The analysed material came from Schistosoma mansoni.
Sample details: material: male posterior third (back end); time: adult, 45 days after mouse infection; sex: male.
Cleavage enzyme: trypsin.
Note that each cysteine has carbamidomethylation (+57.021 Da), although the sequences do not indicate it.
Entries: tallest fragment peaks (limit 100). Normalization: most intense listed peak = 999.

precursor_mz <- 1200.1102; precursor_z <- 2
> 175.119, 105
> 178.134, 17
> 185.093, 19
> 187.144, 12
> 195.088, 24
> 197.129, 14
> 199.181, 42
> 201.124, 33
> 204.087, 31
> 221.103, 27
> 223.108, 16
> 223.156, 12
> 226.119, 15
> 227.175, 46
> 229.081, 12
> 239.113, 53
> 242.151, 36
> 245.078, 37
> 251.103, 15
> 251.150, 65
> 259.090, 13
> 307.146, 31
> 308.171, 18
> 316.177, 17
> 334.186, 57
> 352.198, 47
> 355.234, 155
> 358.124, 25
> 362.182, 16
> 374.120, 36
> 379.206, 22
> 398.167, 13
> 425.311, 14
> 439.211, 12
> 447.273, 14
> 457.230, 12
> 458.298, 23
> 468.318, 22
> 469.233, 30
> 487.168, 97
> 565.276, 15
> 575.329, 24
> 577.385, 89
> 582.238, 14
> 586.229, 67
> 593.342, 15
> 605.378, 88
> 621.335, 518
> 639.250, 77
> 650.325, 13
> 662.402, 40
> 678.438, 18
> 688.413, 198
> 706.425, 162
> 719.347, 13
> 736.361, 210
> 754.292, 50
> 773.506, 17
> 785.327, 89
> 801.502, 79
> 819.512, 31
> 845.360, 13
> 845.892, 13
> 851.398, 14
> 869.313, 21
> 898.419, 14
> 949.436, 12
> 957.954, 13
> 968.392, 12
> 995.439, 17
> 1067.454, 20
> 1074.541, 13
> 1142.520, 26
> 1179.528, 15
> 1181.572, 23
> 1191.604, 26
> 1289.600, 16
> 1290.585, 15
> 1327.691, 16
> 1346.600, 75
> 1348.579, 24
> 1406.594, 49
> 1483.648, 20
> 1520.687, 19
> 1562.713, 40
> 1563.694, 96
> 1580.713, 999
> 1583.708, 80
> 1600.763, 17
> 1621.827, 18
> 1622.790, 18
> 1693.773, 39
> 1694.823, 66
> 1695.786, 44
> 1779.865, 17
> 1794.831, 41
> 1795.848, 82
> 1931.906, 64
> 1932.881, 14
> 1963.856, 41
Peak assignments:
175.12  y1
621.34  y5
736.36  y6
851.40  y7
995.44  y9
1142.52  y10
1346.60  y12
1483.65  y13
1580.71  y14
1794.83  y16
1931.91  y17
227.18  b2
355.23  b3
468.32  b4
605.38  b5
706.43  b6
819.51  b7
1562.71  y14-H2O
1563.69  y14-NH3
957.95  y17-NH3 2+
688.41  b6-H2O
801.50  b7-H2O
199.18  a2
577.39  a5
1191.60  prec-NH3 2+
195.09  internal-HG
221.10  internal-HT-H2O
223.16  internal-LH-CO
239.11  internal-HT
242.15  internal-LQ
251.15  internal-LH
334.19  internal-LHT-H2O
352.20  internal-LHT
379.21  internal-QLH
439.21  internal-PHGF
1795.85  y16 M+1
Matches:
1. LLQLHTIPHGFFGSDDGFIER (prob. 99%)
PTMs: none
Chemical formula: C111H163N29O31
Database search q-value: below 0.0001
From protein: Transforming growth factor-beta-induced protein ig-h3 (A0A3Q0KT37)
Location: 576-596
Observed mass: 2398.206 Da